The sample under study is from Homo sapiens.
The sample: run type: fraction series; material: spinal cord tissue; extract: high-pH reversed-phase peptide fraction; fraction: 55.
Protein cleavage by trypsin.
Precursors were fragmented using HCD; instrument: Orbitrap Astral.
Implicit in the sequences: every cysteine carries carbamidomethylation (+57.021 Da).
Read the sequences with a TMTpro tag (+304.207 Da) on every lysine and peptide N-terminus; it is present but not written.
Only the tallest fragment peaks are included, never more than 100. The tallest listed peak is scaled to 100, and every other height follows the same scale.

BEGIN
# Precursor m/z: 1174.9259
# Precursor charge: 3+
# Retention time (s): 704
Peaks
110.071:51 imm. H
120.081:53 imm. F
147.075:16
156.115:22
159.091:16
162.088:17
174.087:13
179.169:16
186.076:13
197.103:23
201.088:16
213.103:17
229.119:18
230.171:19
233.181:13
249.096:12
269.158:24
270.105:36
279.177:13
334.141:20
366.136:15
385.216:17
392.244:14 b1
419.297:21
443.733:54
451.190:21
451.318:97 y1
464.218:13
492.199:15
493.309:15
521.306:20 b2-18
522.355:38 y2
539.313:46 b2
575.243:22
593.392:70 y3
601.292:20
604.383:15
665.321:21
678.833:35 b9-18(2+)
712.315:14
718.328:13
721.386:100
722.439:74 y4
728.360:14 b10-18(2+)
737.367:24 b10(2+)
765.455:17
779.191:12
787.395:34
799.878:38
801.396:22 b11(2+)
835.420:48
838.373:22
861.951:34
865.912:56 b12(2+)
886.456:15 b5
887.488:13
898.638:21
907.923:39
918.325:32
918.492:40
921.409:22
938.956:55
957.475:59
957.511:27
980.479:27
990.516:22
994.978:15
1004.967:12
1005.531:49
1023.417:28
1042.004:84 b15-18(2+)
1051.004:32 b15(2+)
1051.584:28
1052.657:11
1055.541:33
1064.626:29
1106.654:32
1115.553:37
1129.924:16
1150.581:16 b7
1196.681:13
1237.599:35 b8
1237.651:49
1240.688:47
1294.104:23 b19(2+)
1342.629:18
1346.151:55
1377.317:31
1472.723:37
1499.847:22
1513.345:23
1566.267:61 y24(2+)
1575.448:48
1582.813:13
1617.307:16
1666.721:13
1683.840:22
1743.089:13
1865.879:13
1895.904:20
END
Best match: SFPSYYTSHVQEEQIEVEETIEAAK (0.99)
PTMs: only the fixed ones | Monoisotopic mass: 3521.7699 Da | Bond coverage: 14 of 24 | Protein match: Neurofilament light polypeptide (NEFL, P07196) | Taxon: Homo sapiens